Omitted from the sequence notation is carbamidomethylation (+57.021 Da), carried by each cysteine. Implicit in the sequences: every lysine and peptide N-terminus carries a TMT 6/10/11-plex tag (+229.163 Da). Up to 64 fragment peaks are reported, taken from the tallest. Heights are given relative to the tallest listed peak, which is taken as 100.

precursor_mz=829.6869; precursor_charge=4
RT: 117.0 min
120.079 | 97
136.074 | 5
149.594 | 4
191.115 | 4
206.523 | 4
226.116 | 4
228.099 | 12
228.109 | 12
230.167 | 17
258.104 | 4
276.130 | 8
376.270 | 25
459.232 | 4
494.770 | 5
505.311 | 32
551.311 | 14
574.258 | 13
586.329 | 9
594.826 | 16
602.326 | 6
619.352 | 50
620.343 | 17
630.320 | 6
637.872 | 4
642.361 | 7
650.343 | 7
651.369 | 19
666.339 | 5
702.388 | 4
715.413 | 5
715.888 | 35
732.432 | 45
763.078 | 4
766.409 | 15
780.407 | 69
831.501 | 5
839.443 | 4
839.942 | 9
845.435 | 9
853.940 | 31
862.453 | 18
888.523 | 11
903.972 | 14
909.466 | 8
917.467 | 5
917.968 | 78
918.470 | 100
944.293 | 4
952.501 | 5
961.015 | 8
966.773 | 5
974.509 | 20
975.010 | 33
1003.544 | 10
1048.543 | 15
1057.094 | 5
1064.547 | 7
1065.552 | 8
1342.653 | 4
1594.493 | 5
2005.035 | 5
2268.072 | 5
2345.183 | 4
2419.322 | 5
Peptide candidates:
#1 NDDGKLSLEEFQLFFADGVLNEK (0.99)
Mass error: -13.8 ppm
Protein: N-terminal EF-hand calcium-binding protein 2 (Necab2, Q91ZP9)
Protein positions: 78-100
Neutral mass: 3314.718 Da
Order not fixed by the main ion series: N1-D2, G4-K5, F14-A16
Annotated peaks:
  120.079 F immonium
  230.167 intact tag
  276.130 internal FQ
  376.270 y1
  459.232 b2
  494.770 b5++
  505.311 y2
  551.311 b6++
  574.258 b3
  594.826 b7++
  602.326 y3-NH3
  619.352 y3
  642.361 b8-H2O++
  651.369 b8++
  715.413 y4-NH3
  715.888 b9++
  732.432 y4
  780.407 b10++
  831.501 y5
  845.435 b11-NH3++
  853.940 b11++
  888.523 y6
  917.968 b12++
  918.470 b12++ 13C
  974.509 b13++
  975.010 b13++ 13C
  1003.544 y7
  1064.547 y16++

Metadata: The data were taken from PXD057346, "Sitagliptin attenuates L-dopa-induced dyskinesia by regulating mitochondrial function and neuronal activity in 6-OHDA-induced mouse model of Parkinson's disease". The biological material was derived from Mus musculus. Sample conditions: run type: fraction series; material: striatum; mixed conditions: vehicle + L-dopa and sitagliptin + L-dopa; fraction: fraction 05. Cleavage enzyme: trypsin. Tandem mass spectra were obtained on Orbitrap Exploris 240 by means of HCD fragmentation.